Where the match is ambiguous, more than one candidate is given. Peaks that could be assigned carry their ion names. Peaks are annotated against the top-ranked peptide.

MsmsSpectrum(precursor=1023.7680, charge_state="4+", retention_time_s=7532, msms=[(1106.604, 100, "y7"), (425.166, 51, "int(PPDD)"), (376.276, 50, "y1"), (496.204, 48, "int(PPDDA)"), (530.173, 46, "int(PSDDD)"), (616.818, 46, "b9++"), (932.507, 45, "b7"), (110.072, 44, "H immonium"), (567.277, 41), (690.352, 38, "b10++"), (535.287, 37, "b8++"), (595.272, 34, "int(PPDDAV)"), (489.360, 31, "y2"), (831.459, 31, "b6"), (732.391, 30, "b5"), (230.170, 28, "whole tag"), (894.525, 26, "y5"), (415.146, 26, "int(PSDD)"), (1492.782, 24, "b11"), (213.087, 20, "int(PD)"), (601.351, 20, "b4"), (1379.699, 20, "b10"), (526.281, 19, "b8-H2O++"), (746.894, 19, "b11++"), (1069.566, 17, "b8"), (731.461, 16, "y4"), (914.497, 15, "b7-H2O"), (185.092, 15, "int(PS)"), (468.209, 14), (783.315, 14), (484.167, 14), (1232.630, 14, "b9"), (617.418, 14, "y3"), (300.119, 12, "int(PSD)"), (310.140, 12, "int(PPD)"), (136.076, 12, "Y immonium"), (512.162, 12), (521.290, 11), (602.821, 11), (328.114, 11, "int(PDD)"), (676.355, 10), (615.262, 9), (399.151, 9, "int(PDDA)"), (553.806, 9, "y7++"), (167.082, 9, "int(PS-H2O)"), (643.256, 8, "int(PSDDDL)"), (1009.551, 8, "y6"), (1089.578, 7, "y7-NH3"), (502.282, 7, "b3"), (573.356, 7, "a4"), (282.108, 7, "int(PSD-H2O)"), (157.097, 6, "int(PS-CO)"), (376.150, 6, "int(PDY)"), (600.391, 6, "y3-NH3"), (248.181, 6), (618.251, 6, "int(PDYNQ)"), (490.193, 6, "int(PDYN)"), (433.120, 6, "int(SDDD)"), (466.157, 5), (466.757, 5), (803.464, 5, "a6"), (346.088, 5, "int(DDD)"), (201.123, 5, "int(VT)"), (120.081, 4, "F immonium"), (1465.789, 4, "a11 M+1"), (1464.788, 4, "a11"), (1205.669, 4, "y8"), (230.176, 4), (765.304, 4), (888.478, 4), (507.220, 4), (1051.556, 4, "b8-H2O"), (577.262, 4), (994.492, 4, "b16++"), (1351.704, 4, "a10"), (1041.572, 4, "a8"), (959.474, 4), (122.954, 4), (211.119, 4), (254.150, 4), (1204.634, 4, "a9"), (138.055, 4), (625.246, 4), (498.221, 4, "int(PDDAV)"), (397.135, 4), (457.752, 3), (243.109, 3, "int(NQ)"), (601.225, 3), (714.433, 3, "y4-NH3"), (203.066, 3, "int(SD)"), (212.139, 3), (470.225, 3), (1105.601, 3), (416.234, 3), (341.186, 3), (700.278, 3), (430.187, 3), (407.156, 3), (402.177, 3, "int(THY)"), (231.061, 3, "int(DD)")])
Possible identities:
1) (+229.16)-GTNVMVTHYFLPPDDAVPSDDDLGTVPDYNQLK(+229.16) [99%]
Modified residues: a TMT 6/10/11-plex tag on the N-terminus and a TMT 6/10/11-plex tag on K33; Theoretical neutral mass: 4091.0240 Da; Mass error: +4.6 ppm; Backbone bonds with an ion: 18 of 32; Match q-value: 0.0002

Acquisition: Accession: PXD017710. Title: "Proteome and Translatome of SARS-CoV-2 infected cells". organism=Homo sapiens. The sample was digested using trypsin. Spectra were acquired by HCD fragmentation; the instrument was Q Exactive HF.